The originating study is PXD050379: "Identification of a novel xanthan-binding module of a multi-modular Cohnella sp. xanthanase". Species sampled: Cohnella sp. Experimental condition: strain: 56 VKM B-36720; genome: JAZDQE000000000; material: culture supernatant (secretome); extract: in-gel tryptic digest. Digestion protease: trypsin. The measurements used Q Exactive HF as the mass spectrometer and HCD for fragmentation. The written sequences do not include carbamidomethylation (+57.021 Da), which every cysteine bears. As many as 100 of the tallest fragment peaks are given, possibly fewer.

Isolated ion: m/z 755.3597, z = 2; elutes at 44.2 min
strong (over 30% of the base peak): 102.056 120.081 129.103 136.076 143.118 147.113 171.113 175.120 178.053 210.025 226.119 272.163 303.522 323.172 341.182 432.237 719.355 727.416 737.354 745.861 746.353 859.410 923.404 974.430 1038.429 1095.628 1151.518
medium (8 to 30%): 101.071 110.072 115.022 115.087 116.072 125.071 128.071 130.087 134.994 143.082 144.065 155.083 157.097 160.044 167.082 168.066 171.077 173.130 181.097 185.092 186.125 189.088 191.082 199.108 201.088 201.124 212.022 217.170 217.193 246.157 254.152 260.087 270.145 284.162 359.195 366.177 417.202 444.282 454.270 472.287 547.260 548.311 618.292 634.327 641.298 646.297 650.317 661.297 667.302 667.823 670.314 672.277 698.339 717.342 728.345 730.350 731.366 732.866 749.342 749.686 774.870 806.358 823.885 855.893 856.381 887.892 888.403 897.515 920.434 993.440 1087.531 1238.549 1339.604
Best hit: AVTSIDGM[Oxidation]TADWAR - 99%
Molecular formula: C63H100N18O23S | Precursor error: +7.9 ppm | Intensity explained: 36% | Bonds covered: 11 of 13 | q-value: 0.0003 | Neutral mass: 1508.705 Da | Residues the ladder does not order: A1-V2, G7-M8
Peaks accounted for: a2 = 143.12; b2 = 171.11; y1 = 175.12; y2 = 246.16; b3-H2O = 254.15; b3 = 272.16; b4-H2O = 341.18; b4 = 359.20; internal TSID = 417.20; y3 = 432.24; b5-H2O = 454.27; y4 = 547.26; y5 = 618.29; y12-H2O^2 = 661.30; y12^2 = 670.31; y6 = 719.36; parent-H2O^2 = 746.35; y8-CH4SO = 859.41; y8 = 923.40; y9-CH4SO = 974.43; y9 = 1038.43; y10 = 1151.52; y11 = 1238.55; y12 = 1339.60